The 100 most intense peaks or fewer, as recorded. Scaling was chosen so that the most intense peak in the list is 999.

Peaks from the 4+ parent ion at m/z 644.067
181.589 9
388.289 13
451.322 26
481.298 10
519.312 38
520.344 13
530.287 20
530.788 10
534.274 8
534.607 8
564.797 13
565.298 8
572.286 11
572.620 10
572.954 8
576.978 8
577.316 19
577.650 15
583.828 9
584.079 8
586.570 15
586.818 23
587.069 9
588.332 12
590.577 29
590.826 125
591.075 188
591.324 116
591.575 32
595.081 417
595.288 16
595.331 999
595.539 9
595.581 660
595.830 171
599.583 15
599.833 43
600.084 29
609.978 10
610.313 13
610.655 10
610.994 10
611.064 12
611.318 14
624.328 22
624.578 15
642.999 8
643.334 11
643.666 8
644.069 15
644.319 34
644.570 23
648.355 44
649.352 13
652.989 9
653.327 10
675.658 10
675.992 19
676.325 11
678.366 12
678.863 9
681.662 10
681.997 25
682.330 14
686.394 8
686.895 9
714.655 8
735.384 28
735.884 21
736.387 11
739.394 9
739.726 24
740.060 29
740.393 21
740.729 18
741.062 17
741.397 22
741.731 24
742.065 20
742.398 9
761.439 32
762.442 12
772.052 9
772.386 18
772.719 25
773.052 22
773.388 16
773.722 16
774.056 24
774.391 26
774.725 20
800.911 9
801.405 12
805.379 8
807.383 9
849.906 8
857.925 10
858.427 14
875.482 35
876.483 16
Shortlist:
* [+304.2071]-VDEINMNNLS[+79.9663]RRES[+79.9663]K[+304.2071]: 90%
Monoisotopic mass: 2572.2367 Da
Share of listed intensity explained: 12%
Bonds covered: 6 of 14
Protein's organism: Plasmodium falciparum
Precursor neutral mass: 2572.239 Da
Ion assignments: 451.32 [y1] | 481.30 [y5-H3PO4^2+] | 519.31 [b2] | 520.34 [y2-H3PO4] | 530.29 [y5^2+] | 530.79 [y5^2+ isotope] | 564.80 [y6-H3PO4^2+] | 565.30 [y6-H3PO4^2+ isotope] | 644.07 [prec^4+] | 644.32 [prec^4+ isotope] | 644.57 [prec^4+ 2nd isotope] | 648.36 [b3] | 649.35 [b3 isotope] | 678.37 [y8-H3PO4^2+] | 678.86 [y8-H3PO4^2+ isotope] | 735.38 [y9-H3PO4^2+] | 735.88 [y9-H3PO4^2+ isotope] | 736.39 [y9-H3PO4^2+ 2nd isotope] | 761.44 [b4] | 762.44 [b4 isotope] | 800.91 [y10-H3PO4^2+] | 801.41 [y10-H3PO4^2+ isotope] | 857.93 [y11-H3PO4^2+] | 858.43 [prec^3+] | 875.48 [b5] | 876.48 [b5 isotope]

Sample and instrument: The sample was prepared from Plasmodium falciparum 3D7. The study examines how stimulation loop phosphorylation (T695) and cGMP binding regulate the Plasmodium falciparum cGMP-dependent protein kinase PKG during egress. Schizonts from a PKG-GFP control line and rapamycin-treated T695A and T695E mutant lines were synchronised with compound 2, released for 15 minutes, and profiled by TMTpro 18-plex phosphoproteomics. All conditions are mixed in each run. Sample details: strain: 3D7; material: schizonts; treatment: compound 2 for 2 h then washout for 15 min; extract: phosphopeptides (SMOAC TiO2 and Fe-NTA), high pH reversed-phase fraction; tmt mix: PKG-GFP control, pkg T695A and pkg T695E lines (rapamycin treated), 3 biological x 2 technical replicates; fraction: 4. The digesting enzyme was trypsin. Instrument and fragmentation method: Orbitrap Eclipse, CID.